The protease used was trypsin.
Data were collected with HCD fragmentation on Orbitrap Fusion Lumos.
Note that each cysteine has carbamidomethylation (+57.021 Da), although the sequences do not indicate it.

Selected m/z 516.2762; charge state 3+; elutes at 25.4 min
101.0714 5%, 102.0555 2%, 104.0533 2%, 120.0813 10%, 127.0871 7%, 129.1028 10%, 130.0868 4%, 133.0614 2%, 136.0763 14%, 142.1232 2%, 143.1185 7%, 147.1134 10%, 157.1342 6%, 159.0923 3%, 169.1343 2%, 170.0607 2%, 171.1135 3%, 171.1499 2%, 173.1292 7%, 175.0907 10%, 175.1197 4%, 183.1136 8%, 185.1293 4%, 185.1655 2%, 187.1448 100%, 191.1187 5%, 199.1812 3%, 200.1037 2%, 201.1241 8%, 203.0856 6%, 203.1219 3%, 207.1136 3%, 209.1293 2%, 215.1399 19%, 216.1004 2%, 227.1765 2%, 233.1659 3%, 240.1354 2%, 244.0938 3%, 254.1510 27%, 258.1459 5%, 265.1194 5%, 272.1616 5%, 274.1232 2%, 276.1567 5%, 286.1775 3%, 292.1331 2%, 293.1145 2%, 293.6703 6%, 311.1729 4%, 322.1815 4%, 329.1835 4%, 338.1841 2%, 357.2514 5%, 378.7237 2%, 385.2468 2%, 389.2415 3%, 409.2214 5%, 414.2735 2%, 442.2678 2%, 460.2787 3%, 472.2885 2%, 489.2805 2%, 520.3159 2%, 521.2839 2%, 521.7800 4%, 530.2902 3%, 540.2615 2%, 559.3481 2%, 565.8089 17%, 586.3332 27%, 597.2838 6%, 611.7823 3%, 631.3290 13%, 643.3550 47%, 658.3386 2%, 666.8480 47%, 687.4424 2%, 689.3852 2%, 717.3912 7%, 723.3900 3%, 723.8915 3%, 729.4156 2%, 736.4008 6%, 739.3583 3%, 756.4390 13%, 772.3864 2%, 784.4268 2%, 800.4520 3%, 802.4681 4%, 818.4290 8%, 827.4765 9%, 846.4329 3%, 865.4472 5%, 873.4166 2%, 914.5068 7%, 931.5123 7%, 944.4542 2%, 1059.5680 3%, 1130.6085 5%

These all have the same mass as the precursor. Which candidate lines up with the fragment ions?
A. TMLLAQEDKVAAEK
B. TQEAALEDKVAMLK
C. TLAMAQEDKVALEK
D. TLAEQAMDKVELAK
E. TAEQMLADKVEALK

C - TLAMAQEDKVALEK. b and y ions matched to peaks: 4 for A, 2 for B, 17 for C, 10 for D and 6 for E.

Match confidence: near certain, 99%
Assignments: y1 = 147.1134; y2 = 276.1567; y3 = 389.2415; y4 = 460.2787; y5 = 559.3481; y6 = 687.4424; y7 = 802.4681; y8 = 931.5123; y9 = 1059.5680; y9²⁺ = 530.2902; y10 = 1130.6085; y10²⁺ = 565.8089; y11²⁺ = 631.3290; y12²⁺ = 666.8480; y13²⁺ = 723.3900; b2 = 215.1399; b3 = 286.1775; y1-H2O = 129.1028; y1-NH3 = 130.0868; y2-H2O = 258.1459; y4-H2O = 442.2678; y9-H2O²⁺ = 521.2839; y9-NH3²⁺ = 521.7800; y12-NH3²⁺ = 658.3386; a2 = 187.1448; internal VA-CO = 143.1185; internal LA-CO = 157.1342; internal VA = 171.1135; internal AM-CO = 175.0907; internal LA = 185.1293; internal AQ = 200.1037; internal AM = 203.0856; internal AMA = 274.1232; immonium Q = 101.0714; immonium E = 102.0555; immonium M = 104.0533; y13²⁺+i = 723.8915